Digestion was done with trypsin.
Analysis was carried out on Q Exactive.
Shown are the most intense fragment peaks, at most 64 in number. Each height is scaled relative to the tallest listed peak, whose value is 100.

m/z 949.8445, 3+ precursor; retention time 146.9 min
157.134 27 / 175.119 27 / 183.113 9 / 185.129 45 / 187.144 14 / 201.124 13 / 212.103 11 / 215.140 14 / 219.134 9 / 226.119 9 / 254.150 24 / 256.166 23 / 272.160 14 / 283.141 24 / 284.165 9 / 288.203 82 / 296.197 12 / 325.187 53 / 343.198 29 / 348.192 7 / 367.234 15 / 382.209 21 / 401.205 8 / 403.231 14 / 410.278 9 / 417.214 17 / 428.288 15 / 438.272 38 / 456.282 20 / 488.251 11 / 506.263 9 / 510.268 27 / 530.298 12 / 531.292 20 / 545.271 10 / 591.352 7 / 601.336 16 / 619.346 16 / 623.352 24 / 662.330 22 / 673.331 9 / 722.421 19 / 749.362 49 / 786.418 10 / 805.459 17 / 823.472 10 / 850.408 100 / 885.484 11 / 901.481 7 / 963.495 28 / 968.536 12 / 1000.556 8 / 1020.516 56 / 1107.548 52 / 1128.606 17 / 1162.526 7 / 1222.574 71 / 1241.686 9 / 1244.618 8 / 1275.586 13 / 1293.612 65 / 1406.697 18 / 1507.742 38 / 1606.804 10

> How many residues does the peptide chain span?
A total of 27 residues.

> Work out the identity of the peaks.
850.41,y7
288.20,y2
1222.57,y11
1293.61,y12
1020.52,y9
325.19,b4-H2O
1107.55,y10
749.36,y6
185.13,b2
1507.74,y14
438.27,b5-H2O
343.20,b4
963.50,y8
175.12,y1
510.27,internal PNAVQ
157.13,a2
254.15,internal LAS-H2O
283.14,internal PNA
623.35,internal PNAVQL
256.17,b3
662.33,y5
382.21,internal PNAV
456.28,b5
531.29,y4
1406.70,y13
1128.61,b11
619.35,b6
601.34,b6-H2O
428.29,a5
272.16,internal LAS
187.14,internal TL-CO
403.23,y3
215.14,internal TL
201.12,internal SI
212.10,internal PN
488.25,internal IYPN
545.27,y10-H2O 2+
1606.80,y15
183.11,internal SI-H2O
1241.69,b12
1000.56,b10
401.21,internal TLAD
901.48,b9
591.35,a6

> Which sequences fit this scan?
ALASIYPNAVQLVTLADSGITSMQDLR, 99%

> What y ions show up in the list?
y1, y2, y3, y4, y5, y6, y7, y8, y9, y10, y11, y12, y13, y14 and y15.

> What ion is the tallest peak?
That's y7 at m/z 850.408, in other words the last 7 residues (TSMQDLR), charge 1+.

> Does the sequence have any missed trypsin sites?
Zero missed sites.